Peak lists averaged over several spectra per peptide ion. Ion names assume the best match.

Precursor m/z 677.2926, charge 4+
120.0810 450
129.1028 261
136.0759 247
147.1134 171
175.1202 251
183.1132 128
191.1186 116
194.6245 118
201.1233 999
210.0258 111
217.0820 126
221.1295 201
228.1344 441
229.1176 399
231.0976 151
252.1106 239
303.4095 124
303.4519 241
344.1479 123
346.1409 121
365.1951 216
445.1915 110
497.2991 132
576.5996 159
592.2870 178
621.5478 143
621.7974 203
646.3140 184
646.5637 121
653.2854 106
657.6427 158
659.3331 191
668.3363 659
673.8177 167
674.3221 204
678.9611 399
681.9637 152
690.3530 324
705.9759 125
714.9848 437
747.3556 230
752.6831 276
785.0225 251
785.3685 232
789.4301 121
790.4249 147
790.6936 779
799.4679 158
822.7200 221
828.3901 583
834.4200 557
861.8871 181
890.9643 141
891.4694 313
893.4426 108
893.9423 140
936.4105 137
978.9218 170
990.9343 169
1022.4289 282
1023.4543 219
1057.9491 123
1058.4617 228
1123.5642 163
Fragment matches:
175.1202 → y1 +R
497.2991 → y4 +GKH
592.2870 → y10++
673.8177 → y11++ +Y
747.3556 → y12++ +F
861.8871 → y14++ +ND
978.9218 → y16++ +SM[Oxidation]
1022.4289 → y17++ +S
681.9637 → y17+++
1057.9491 → y18++ +A
229.1176 → b2 +DL
344.1479 → b3 +D
445.1915 → b4 +T
201.1233 → a2
120.0810 → imm F
136.0759 → imm Y
674.3221 → y11++ isotope
1058.4617 → y18++ isotope
Assignment: DLDTFASSM[Oxidation]NDFYGRNDEDGKHR
Certainty: high, 99%
Modified residues: oxidation on M9 | Formula: C112H164N34O43S | Explained intensity: 30%

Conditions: organism=Escherichia coli. The fragments were produced by HCD.